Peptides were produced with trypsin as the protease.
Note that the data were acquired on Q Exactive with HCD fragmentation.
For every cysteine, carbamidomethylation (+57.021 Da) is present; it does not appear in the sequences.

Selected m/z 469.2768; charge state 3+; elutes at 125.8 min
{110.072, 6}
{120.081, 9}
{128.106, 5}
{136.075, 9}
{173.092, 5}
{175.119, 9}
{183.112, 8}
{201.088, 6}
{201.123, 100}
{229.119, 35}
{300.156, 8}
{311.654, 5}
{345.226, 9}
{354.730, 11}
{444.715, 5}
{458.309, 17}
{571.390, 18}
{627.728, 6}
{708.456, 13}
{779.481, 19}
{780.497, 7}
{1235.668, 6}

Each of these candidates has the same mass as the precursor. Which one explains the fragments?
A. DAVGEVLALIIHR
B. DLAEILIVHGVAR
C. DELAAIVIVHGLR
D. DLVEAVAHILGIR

(D)
In terms of matched b and y ions, the counts are 1 for A, 4 for B, 2 for C and 7 for D.

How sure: very high
Fragment assignments: a_2 (201.12), b_2 (229.12), y_5 (571.39), y_4 (458.31), y_6 (708.46), y_6^2 (354.73), y_1 (175.12), y_3 (345.23), internal-VEA (300.16), immonium H (110.07), internal-EA (201.09), internal-EA-CO (173.09)